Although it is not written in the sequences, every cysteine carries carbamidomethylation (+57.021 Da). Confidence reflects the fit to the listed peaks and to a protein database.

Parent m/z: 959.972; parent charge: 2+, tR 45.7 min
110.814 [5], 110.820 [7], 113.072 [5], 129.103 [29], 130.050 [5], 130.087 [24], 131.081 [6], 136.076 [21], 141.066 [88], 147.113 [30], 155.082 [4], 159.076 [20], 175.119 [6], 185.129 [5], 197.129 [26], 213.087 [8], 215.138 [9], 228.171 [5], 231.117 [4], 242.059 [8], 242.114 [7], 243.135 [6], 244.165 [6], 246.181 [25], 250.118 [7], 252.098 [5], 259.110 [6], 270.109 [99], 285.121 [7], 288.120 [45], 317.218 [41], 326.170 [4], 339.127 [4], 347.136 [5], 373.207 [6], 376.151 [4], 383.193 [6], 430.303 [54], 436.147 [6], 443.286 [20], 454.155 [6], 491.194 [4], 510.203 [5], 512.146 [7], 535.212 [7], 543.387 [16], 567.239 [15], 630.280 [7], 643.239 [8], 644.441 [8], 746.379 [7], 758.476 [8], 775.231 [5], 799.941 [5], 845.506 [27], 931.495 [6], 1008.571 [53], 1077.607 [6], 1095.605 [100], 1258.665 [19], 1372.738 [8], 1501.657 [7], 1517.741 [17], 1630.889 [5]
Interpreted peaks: 129.103 [y1-H2O]; 130.087 [y1-NH3]; 136.076 [immonium Y]; 147.113 [y1]; 185.129 [internal LA]; 197.129 [internal TI-H2O]; 215.138 [internal TI]; 228.171 [y2-H2O]; 243.135 [internal EI]; 246.181 [y2]; 317.218 [y3]; 430.303 [y4]; 543.387 [y5]; 758.476 [y7]; 845.506 [y8]; 1008.571 [y9]; 1095.605 [y10]; 1258.665 [y11]
Assignment: (+43.01)-TEICNYSYSNTILAVK - 90%
Elemental formula: C83H131N21O29S
Monoisotopic mass: 1917.9142 Da
Intensity explained: 48%
Bonds covered: 10 of 15
Order taken from the database: T1-N5, N10-T11

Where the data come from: Biological source: Homo sapiens. Fragmentation: HCD.